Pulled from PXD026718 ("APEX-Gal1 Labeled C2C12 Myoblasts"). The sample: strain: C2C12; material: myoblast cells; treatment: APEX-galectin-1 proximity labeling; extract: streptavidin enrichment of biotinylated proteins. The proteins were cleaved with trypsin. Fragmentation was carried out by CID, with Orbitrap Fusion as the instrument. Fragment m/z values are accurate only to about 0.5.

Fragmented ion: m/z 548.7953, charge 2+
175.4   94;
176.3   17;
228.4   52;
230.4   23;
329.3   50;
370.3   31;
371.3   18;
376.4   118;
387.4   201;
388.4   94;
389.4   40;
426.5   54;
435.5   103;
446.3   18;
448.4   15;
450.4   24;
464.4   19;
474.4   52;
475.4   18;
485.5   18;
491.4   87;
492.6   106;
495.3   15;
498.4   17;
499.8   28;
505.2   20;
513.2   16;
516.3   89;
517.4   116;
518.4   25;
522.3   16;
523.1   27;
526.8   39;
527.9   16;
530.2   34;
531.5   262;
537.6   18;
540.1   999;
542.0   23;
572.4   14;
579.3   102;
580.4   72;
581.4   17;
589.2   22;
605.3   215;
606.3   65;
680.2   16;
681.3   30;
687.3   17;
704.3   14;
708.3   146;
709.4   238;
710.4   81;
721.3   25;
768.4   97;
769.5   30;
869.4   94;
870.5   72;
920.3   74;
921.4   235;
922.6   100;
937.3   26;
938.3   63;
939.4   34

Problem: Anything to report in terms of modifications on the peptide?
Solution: Yes: a TMT 6/10/11-plex tag on K7.

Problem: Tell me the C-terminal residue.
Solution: K, that is, lysine.

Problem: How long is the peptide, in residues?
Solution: 7 residues.

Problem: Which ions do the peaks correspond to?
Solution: 376.4 = y1; 491.4 = y2; 605.3 = y3; 768.4 = y4; 869.4 = y5; 435.5 = y5^2; 329.3 = b3; 721.3 = b6; 589.2 = b5-NH3; 540.1 = precursor-H2O^2; 769.5 = y4 iso1

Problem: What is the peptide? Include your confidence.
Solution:
#1 LNTYNDK(+229.16) [highly likely]

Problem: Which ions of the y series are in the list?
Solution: y1, y2, y3, y4 and y5.

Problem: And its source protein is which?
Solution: Collagen alpha-1(XII) chain (Col12a1, Q60847), residues 2380 to 2386.